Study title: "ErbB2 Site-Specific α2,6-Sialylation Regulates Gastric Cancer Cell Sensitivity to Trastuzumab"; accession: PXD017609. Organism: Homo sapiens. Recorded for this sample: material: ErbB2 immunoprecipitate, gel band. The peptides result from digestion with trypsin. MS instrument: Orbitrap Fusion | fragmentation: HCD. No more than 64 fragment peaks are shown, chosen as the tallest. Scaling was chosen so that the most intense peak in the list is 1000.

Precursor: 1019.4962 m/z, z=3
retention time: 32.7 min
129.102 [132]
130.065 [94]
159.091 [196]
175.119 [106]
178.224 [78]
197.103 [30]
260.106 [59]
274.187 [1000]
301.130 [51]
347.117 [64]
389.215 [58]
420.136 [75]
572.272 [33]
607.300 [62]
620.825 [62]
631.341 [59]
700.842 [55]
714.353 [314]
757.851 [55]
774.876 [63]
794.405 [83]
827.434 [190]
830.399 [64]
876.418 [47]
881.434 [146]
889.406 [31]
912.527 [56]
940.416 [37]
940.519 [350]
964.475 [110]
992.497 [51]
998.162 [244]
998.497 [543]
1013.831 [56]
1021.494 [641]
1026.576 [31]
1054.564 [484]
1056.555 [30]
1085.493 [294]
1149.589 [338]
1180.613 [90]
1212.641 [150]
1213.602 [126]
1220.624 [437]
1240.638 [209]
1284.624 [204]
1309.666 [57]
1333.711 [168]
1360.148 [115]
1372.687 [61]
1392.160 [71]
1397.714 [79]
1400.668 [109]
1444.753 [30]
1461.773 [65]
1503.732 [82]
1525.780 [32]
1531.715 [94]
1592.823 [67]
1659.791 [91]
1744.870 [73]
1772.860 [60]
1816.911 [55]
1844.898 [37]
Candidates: {"GRLGSQDLLNWC[+57.0215]MQIAKGM[+15.9949]SYLEDVR": "99%"}
Chemical formula: C130H210N38O41S3
Bond coverage: 17 of 25
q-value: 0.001
Organism: Homo sapiens
Neutral mass: 3055.467 Da
Order not shown by the fragments: G1-D7, G18-M19, L22-E23
Peaks accounted for: {"159.091": "immonium W", "175.119": "y1", "197.103": "b2-NH3", "260.106": "internal-MQ", "274.187": "y2", "301.130": "internal-NW", "347.117": "internal-WC[+57.0215]", "389.215": "y3", "420.136": "internal-C[+57.0215]MQ", "607.300": "y10++", "620.825": "b11++", "631.341": "y5", "700.842": "b12++", "714.353": "b7", "757.851": "b13-NH3++", "794.405": "y6", "827.434": "b8", "830.399": "b14++", "881.434": "y7", "912.527": "a9", "940.519": "b9", "964.475": "y8-CH4SO", "998.162": "precursor-CH4SO+++", "998.497": "precursor-CH4SO+++ M+1", "1013.831": "precursor-NH3+++", "1021.494": "y9-CH4SO", "1026.576": "a10", "1054.564": "b10", "1085.493": "y9", "1149.589": "y10-CH4SO", "1213.602": "y10", "1220.624": "y11-CH4SO", "1240.638": "b11", "1284.624": "y11", "1333.711": "y12-CH4SO", "1372.687": "a12", "1392.160": "b24++", "1397.714": "y12", "1400.668": "b12", "1461.773": "y13-CH4SO", "1525.780": "y13", "1531.715": "b13", "1659.791": "b14", "1744.870": "a15", "1772.860": "b15"}